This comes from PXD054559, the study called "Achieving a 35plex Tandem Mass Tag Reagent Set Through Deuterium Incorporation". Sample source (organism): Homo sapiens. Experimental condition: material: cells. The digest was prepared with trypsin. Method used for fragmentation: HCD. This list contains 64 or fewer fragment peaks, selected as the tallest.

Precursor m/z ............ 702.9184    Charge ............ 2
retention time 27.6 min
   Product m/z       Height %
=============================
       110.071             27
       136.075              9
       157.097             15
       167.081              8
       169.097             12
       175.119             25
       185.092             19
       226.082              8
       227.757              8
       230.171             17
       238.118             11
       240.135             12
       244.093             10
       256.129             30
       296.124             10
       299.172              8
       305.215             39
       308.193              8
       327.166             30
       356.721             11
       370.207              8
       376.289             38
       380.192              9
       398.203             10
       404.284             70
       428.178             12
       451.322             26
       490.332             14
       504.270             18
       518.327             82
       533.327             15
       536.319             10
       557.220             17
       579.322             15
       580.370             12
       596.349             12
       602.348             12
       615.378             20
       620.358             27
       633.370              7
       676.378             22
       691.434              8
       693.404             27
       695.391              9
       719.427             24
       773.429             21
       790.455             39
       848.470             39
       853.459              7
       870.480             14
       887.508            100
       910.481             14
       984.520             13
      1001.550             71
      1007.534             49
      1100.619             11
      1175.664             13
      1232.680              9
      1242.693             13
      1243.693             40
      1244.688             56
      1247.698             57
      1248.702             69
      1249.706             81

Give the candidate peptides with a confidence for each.
[TMTpro]-VNPPPPPQVR, secure, 99%

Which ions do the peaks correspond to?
[(175.119, "y1"), (305.215, "tag ion"), (376.289, "a1"), (404.284, "b1"), (490.332, "a2"), (518.327, "b2"), (579.322, "y5-NH3"), (596.349, "y5"), (615.378, "b3"), (676.378, "y6-NH3"), (693.404, "y6"), (773.429, "y7-NH3"), (790.455, "y7"), (870.480, "y8-NH3"), (887.508, "y8"), (984.520, "y9-NH3"), (1001.550, "y9")]

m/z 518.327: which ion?
The peak at m/z 518.327 is b2: the first 2 residues (VN), charge 1+.